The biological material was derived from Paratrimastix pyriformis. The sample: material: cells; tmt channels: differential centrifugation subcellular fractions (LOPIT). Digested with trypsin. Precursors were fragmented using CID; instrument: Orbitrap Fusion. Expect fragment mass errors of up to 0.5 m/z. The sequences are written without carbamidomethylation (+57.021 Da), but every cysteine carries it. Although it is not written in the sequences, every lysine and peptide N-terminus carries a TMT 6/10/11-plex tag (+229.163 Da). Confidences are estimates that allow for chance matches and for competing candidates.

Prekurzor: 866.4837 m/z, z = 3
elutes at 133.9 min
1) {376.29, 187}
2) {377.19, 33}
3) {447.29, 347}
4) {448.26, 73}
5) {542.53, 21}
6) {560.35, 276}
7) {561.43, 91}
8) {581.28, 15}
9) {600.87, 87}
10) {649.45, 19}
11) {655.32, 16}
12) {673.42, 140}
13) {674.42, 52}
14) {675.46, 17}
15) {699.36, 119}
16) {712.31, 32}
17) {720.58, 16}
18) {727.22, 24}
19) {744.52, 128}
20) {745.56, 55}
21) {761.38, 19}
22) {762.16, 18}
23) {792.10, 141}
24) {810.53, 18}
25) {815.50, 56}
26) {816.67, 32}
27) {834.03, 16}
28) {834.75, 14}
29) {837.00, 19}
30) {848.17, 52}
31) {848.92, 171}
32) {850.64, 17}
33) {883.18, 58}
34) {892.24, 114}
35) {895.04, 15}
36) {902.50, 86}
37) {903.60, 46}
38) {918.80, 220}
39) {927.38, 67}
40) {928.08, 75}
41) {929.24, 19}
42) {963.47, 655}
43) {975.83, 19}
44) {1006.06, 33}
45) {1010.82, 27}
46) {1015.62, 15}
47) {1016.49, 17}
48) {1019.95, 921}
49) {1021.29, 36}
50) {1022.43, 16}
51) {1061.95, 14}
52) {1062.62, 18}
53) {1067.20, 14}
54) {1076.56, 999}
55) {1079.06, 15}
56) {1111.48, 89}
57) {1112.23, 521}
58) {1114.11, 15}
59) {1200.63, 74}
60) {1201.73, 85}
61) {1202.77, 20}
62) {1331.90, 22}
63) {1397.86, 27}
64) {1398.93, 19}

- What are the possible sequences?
  VHDGTAFAGDPVGELSAALIAK, near certain, 99%

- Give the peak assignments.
  y1 (376.29) | y2 (447.29) | y3 (560.35) | y4 (673.42) | y5 (744.52) | y6 (815.50) | y7 (902.50) | y10 (1201.73) | y12 (1397.86) | b10 (1200.63) | b10^2 (600.87) | b13^2 (727.22) | b14^2 (792.10) | b15^2 (848.92) | b16^2 (892.24) | b17^2 (927.38) | b18^2 (963.47) | b19^2 (1019.95) | b20^2 (1076.56) | b21^2 (1111.48) | y1+i (377.19) | y3+i (561.43) | y4+i (674.42) | y5+i (745.56) | y6+i (816.67) | y7+i (903.60) | y10+i (1202.77) | y12+i (1398.93)

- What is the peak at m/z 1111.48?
  Peak at m/z 1111.48, assigned b21^2: the first 21 residues (VHDGTAFAGDPVGELSAALIA), charge 2+.

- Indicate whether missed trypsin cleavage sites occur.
  No missed cleavages.